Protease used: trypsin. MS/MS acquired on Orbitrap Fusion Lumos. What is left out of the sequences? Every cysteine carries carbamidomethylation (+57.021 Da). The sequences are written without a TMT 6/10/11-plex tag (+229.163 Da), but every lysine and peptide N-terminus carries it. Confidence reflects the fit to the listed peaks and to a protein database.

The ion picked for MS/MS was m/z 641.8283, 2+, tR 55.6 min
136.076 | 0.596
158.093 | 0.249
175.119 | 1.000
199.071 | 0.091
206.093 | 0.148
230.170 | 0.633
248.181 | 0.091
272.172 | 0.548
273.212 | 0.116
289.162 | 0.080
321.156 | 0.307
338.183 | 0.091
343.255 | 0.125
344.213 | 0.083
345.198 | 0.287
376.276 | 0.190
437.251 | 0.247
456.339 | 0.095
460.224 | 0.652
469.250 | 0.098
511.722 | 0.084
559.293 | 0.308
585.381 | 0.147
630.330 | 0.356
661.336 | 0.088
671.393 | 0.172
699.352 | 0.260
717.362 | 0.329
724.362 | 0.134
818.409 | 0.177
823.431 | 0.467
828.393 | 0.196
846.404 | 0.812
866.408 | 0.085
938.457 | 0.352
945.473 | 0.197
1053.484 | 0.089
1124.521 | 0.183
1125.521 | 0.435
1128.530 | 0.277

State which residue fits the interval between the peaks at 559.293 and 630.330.
Spacing 71.037 -> alanine (A), residue mass 71.037.

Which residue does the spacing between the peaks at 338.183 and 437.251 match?
The interval measures 99.068 and matches valine (V), residue mass 99.068.

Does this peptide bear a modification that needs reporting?
No, none to report.

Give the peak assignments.
175.119 = y1 | 338.183 = y2 | 437.251 = y3 | 724.362 = y6 | 823.431 = y7 | 938.457 = y8 | 345.198 = b1 | 460.224 = b2 | 559.293 = b3 | 630.330 = b4 | 717.362 = b5 | 846.404 = b6 | 945.473 = b7 | 158.093 = y1-NH3 | 321.156 = y2-NH3 | 699.352 = b5-H2O | 828.393 = b6-H2O | 818.409 = a6 | 136.076 = Y immonium | 230.170 = tag ion

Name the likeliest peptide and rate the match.
DDVASEVYR
Reliability: 99%

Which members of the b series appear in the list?
b1, b2, b3, b4, b5, b6 and b7.

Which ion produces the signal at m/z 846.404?
Ion b6 is the peak at m/z 846.404: the first 6 residues (DDVASE), charge 1+.